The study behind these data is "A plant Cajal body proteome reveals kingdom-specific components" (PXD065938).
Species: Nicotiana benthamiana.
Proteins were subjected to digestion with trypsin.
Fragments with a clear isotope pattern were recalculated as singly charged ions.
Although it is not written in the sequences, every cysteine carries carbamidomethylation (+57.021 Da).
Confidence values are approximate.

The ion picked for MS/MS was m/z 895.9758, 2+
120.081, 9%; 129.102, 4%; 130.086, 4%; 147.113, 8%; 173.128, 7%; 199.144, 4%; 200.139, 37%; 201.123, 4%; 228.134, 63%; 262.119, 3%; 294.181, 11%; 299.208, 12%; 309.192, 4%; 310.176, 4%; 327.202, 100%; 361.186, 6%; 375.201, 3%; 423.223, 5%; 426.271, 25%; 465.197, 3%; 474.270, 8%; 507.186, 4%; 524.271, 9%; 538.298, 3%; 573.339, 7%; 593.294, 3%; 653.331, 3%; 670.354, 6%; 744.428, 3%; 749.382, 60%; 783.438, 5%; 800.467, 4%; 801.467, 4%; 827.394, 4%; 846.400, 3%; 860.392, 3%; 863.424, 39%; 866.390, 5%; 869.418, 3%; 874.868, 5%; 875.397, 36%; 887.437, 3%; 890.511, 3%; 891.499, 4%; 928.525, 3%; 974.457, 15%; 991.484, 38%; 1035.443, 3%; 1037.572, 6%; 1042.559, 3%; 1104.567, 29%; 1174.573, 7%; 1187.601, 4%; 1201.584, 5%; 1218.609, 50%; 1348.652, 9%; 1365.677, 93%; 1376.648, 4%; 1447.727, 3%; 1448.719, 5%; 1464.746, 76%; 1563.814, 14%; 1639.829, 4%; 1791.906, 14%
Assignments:
ion	m/z
y1 +K	147.113
y2 +F	294.181
y3 +E	423.223
y4 +T	524.271
y6 +PQ	749.382
y7 +N	863.424
y8 +Q	991.484
y9 +L	1104.567
y10 +N	1218.609
y11 +F	1365.677
y12 +V	1464.746
y13 +V	1563.814
b2 +NL	228.134
b3 +V	327.202
b4 +V	426.271
b5 +F	573.339
b7 +NL	800.467
b8 +Q	928.525
b9 +N	1042.559
y1-H2O	129.102
y1-NH3	130.086
y7-NH3	846.400
y8-NH3	974.457
y10-NH3	1201.584
y11-NH3	1348.652
y12-NH3	1447.727
b3-H2O	309.192
b3-NH3	310.176
b6-NH3	670.354
b7-NH3	783.438
a2	200.139
a3	299.208
internal VV	199.144
internal FN	262.119
internal VFN	361.186
internal FNL	375.201
internal VFNL	474.270
immonium F	120.081
b7 13C	801.467
y12-NH3 13C	1448.719
Top hit: NLVVFNLQNPQTEFK
Reliability: 0.99
Next best: nothing close
Modifications: none | Calculated mass: 1789.9363 Da | Bonds covered: 12 of 14